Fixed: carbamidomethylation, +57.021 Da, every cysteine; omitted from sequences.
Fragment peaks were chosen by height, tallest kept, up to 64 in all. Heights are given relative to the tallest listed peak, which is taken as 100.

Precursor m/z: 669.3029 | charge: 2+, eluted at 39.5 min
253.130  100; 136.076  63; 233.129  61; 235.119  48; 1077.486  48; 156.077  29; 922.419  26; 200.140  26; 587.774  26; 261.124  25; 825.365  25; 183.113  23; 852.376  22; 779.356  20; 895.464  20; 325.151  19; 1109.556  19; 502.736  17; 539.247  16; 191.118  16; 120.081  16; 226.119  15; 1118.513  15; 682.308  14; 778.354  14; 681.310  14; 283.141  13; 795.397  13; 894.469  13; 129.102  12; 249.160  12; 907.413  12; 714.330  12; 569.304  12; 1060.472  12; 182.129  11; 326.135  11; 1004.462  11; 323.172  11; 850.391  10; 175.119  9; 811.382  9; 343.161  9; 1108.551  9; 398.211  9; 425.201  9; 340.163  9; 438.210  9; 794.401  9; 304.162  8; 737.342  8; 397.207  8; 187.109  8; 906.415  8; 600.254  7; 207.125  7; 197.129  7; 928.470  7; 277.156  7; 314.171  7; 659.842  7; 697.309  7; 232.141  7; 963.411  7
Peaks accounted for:
- 136.076: imm(Y)
- 156.077: y1
- 226.119: int(PQ)
- 233.129: a2
- 235.119: y2-H2O
- 253.130: y2
- 261.124: b2
- 283.141: int(PQG)
- 323.172: int(PPQ)
- 340.163: b3-H2O
- 438.210: y4
- 539.247: y11(2+)
- 587.774: y12(2+)
- 681.310: y6
- 852.376: y9
- 963.411: y10-NH3
- 1077.486: y11
Possible sequences: {"YPPQGGGGWGQPH": 0.99}
Theoretical neutral mass: 1336.5949 Da
Protein match: Major prion protein (PRNP, P04156)
Location: 49-61
Protein's organism: Homo sapiens

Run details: Sample species: Homo sapiens. Experimental condition: clinical group: histologically normal; time: adult; material: frontal cortex; extract: basic reversed-phase peptide fractionation; method: basic reversed-phase fractionation, LTQ Orbitrap Elite; fraction: 02. The experiment used HCD for fragmentation.